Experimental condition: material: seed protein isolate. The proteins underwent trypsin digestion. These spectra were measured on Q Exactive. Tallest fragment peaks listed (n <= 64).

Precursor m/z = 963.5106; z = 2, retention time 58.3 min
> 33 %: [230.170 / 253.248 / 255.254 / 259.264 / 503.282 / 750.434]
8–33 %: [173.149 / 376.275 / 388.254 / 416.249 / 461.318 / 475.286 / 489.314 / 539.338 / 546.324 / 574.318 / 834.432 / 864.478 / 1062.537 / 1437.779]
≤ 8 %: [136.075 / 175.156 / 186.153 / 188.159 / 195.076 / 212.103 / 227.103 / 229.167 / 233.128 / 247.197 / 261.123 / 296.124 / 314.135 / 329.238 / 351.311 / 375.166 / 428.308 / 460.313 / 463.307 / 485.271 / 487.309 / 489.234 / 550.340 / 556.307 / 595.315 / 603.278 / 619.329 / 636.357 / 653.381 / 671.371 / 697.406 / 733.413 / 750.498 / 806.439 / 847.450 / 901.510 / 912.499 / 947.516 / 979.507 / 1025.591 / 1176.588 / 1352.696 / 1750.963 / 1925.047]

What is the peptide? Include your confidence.
[TMT6plex]-WSAPYIDNPNYK[TMT6plex]
How sure: very high, 99%

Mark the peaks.
| m/z | ion |
|---|---|
| 376.28 | y1 |
| 539.34 | y2 |
| 653.38 | y3 |
| 750.43 | y4 |
| 864.48 | y5 |
| 979.51 | y6 |
| 1352.70 | y9 |
| 416.25 | b1 |
| 503.28 | b2 |
| 574.32 | b3 |
| 671.37 | b4 |
| 834.43 | b5 |
| 947.52 | b6 |
| 1062.54 | b7 |
| 1176.59 | b8 |
| 636.36 | y3-NH3 |
| 733.41 | y4-NH3 |
| 847.45 | y5-NH3 |
| 619.33 | y8-H2O 2+ |
| 485.27 | b2-H2O |
| 556.31 | b3-H2O |
| 388.25 | a1 |
| 475.29 | a2 |
| 546.32 | a3 |
| 806.44 | a5 |
| 375.17 | internal-PNY |
| 489.23 | internal-PYID |
| 603.28 | internal-PYIDN |
| 136.08 | Imm-Y |
| 230.17 | whole tag |

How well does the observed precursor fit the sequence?
Since the calculated m/z is 963.5117, the error works out to -1.2 ppm.